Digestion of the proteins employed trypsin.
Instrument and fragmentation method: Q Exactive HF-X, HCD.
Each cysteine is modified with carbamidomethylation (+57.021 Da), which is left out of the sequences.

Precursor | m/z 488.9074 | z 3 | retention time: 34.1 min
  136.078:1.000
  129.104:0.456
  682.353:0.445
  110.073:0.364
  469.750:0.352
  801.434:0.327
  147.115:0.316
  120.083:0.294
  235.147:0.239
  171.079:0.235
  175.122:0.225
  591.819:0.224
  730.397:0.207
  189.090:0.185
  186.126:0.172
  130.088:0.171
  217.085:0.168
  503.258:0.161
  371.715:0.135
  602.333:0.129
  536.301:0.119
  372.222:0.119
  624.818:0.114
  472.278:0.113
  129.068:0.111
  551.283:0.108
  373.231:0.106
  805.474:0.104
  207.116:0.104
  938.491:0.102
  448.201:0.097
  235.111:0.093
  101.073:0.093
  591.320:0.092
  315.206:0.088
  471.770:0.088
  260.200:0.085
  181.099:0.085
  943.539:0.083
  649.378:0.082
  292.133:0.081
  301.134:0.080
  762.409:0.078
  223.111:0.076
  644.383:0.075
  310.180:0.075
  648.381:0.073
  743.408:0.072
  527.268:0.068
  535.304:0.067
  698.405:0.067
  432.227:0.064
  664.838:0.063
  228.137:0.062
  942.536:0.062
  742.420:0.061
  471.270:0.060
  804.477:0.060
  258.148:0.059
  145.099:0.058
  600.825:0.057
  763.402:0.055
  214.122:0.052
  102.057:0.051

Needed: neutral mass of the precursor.
1463.700 Da, i.e. (m/z − 1.00728) × 3.

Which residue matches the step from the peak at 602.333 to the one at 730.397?
That is a gap of 128.064, so it matches glutamine (Q) (residue mass 128.059).

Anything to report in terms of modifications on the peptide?
No.

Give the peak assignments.
175.122 → y1
432.227 → y3
602.333 → y5
730.397 → y6
801.434 → y7
938.491 → y8
469.750 → y8++
551.283 → y9++
624.818 → y10++
217.085 → b2
189.090 → a2
228.137 → internal-QV
301.134 → internal-YH
448.201 → internal-FYH
101.073 → immonium Q
102.057 → immonium E
110.073 → immonium H
120.083 → immonium F
136.078 → immonium Y

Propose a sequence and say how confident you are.
TDFYHAQVAQER
ID confidence: confident, 99%

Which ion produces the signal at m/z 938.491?
The peak at m/z 938.491 is y8: the last 8 residues (HAQVAQER), charge 1+.

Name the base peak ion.
Peak at m/z 136.078, assigned immonium Y: the immonium ion of tyrosine.